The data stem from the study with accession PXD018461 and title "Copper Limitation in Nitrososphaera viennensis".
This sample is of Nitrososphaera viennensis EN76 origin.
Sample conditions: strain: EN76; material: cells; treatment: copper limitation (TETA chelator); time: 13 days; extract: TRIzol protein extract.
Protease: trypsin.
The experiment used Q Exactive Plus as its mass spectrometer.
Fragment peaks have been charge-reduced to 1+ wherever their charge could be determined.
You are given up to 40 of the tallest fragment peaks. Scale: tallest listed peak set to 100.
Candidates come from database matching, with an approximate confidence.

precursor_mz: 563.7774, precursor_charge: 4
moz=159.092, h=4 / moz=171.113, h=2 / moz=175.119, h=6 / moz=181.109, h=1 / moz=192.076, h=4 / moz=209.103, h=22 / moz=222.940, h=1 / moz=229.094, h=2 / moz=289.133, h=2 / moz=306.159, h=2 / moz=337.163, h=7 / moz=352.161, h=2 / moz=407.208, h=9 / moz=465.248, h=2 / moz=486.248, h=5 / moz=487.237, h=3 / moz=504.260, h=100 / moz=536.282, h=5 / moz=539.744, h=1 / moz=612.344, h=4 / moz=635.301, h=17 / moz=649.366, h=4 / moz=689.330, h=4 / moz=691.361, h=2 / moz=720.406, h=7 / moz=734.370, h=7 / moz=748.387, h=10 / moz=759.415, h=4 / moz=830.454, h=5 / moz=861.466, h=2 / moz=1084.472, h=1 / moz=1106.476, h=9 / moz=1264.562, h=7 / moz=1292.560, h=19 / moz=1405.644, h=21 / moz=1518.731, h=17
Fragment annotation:
| m/z | ion |
|---|---|
| 175.12 | y1 |
| 306.16 | y2 |
| 407.21 | y3 |
| 504.26 | y4 |
| 635.30 | y5 |
| 734.37 | y6 |
| 209.10 | b2 |
| 337.16 | b3 |
| 1106.48 | b10 |
| 1292.56 | b11 |
| 1405.64 | b12 |
| 1518.73 | b13 |
| 289.13 | y2-NH3 |
| 486.25 | y4-H2O |
| 487.24 | y4-NH3 |
| 181.11 | a2 |
| 1264.56 | a11 |
| 159.09 | immonium W |
First choice: AHQTGC[Carbamidomethyl]INSHWILVMPTMR, 99%
Elemental formula: C97H154N30O26S3
Theoretical neutral mass: 2251.0813 Da
Precursor error: -0.3 ppm
Intensity explained: 81%
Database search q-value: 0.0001
From protein: 4-hydroxybutyryl-CoA dehydratase (NVIE_017160, A0A060HL93)
Organism: Nitrososphaera viennensis
Observed mass: 2251.080 Da